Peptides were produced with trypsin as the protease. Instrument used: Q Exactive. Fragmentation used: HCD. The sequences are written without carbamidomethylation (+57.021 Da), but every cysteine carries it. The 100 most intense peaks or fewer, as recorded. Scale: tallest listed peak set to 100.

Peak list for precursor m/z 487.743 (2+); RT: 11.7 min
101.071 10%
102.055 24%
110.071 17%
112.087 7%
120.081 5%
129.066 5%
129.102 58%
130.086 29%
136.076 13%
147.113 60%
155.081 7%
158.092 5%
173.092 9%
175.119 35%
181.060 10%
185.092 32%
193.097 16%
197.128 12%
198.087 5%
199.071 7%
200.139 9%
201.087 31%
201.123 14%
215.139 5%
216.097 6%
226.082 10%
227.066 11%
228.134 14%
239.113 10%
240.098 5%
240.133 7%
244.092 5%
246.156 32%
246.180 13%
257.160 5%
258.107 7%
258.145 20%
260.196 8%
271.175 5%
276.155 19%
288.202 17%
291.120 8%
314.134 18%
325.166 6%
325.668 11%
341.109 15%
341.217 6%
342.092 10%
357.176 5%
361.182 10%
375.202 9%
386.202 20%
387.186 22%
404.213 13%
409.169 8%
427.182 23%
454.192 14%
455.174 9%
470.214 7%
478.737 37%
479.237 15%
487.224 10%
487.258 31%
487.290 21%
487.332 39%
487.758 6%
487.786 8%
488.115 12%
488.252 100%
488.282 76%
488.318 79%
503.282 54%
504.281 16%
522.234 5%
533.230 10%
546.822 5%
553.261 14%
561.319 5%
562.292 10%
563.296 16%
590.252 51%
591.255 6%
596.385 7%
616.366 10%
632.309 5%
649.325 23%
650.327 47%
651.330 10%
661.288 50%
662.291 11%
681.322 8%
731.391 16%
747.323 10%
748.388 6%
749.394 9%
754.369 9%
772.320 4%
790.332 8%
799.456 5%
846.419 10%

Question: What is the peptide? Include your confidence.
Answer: QDDIVQEK
Match confidence: very strong, 99%
Next best: nothing close

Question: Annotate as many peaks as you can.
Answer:
mz,ion
147.113,y1
276.155,y2
404.213,y3
503.282,y4
616.366,y5
731.391,y6
846.419,y7
244.092,b2
129.102,y1-H2O
130.086,y1-NH3
258.145,y2-H2O
386.202,y3-H2O
387.186,y3-NH3
226.082,b2-H2O
227.066,b2-NH3
341.109,b3-H2O
342.092,b3-NH3
454.192,b4-H2O
455.174,b4-NH3
553.261,b5-H2O
681.322,b6-H2O
101.071,a1
216.097,a2
478.737,prec-H2O++
341.217,internal-IVQ
357.176,internal-VQE
102.055,E immonium
479.237,prec-H2O++ iso1
504.281,y4 iso1

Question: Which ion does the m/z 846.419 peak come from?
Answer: Assignment for m/z 846.419: y7, i.e. the last 7 residues (DDIVQEK), charge 1+.